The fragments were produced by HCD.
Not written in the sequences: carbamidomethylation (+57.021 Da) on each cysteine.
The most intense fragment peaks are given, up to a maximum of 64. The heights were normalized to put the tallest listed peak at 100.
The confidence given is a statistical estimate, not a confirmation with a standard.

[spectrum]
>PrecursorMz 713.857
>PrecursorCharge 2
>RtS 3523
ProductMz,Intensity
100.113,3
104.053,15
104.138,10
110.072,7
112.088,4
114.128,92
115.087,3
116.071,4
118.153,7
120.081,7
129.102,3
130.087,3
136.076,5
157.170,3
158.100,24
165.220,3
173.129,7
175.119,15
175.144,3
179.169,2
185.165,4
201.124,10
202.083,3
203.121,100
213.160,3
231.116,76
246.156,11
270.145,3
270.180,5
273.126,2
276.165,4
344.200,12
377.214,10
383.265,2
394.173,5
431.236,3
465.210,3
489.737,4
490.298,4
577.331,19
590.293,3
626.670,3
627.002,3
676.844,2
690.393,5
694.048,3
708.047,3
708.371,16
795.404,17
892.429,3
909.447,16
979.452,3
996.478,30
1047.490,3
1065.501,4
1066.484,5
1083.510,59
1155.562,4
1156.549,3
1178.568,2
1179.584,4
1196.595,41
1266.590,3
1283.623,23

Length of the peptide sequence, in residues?
Length: 13 residues.

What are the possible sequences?
MVLSSNSMSLTTR
P(correct): 99%

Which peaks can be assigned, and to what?
- y1, 175.119
- y2, 276.165
- y3, 377.214
- y4, 490.298
- y5, 577.331
- y6, 708.371
- y7, 795.404
- y8, 909.447
- y9, 996.478
- y10, 1083.510
- y11, 1196.595
- b2, 231.116
- b3, 344.200
- b4, 431.236
- y9-17, 979.452
- y9-18(2+), 489.737
- y10-18, 1065.501
- y10-17, 1066.484
- y11-17(2+), 590.293
- a2, 203.121
- internal LS-28, 173.129
- internal VL-28, 185.165
- internal LS, 201.124
- internal SN, 202.083
- internal VL, 213.160
- immonium M, 104.053
- immonium R-17, 112.088